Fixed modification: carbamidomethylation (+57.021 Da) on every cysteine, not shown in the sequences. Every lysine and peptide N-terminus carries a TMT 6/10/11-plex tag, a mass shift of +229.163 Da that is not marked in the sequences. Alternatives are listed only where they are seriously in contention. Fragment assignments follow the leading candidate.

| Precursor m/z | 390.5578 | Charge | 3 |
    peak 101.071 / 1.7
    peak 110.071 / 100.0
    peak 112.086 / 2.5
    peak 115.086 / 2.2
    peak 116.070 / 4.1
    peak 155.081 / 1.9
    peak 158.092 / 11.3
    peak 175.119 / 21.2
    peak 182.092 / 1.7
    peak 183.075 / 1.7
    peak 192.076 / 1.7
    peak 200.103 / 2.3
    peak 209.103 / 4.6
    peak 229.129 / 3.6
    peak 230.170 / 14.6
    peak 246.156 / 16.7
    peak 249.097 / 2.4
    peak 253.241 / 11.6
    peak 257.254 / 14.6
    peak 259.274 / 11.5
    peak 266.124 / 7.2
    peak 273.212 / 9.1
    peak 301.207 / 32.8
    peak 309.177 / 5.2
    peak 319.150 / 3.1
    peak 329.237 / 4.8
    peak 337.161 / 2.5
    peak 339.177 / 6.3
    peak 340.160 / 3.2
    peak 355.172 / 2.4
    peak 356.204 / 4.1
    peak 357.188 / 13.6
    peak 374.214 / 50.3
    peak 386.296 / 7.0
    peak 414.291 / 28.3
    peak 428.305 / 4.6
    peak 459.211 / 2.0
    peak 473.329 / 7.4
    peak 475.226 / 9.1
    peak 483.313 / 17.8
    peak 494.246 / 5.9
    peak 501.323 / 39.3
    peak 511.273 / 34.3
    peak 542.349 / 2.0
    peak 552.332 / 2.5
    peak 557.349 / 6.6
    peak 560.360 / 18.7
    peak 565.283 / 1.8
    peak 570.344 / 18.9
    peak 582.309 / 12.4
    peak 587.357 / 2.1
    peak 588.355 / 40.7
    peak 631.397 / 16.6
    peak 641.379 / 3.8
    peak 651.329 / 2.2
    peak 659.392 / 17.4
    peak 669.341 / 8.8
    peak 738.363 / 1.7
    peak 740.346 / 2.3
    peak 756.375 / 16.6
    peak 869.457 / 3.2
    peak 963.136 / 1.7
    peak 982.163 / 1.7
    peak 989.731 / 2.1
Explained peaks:
101.071 → Q immonium
110.071 → H immonium
112.086 → R-NH3 immonium
158.092 → y1-NH3
175.119 → y1
200.103 → internal QA
209.103 → internal AH
229.129 → y2-NH3
230.170 → intact tag
246.156 → y2
266.124 → internal HQ
273.212 → a1
301.207 → b1
337.161 → internal AHQ
356.204 → y3-H2O
357.188 → y3-NH3
374.214 → y3
386.296 → a2
414.291 → b2
473.329 → a3
483.313 → b3-H2O
494.246 → y4-NH3
501.323 → b3
511.273 → y4
560.360 → a4
565.283 → y5-NH3
570.344 → b4-H2O
582.309 → y5
588.355 → b4
631.397 → a5
641.379 → b5-H2O
651.329 → y6-H2O
659.392 → b5
669.341 → y6
738.363 → y7-H2O
756.375 → y7
869.457 → y8
Sequence: ALSSAHQAR
Reliability: secure
Other candidates: none
PTMs: only the fixed ones; Chemical formula: C46[13C]4H85N16[15N]O15; Precursor mass error: +0.0 ppm; Matched intensity: 84%; Bonds covered: 8 of 8; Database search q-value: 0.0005; Measured neutral mass: 1168.652 Da; Residues whose order the peaks leave open: none

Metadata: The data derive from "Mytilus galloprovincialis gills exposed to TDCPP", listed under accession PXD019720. The sample under study is from Mytilus galloprovincialis. Digestion was done with trypsin. Instrument for these spectra: LTQ Orbitrap Elite.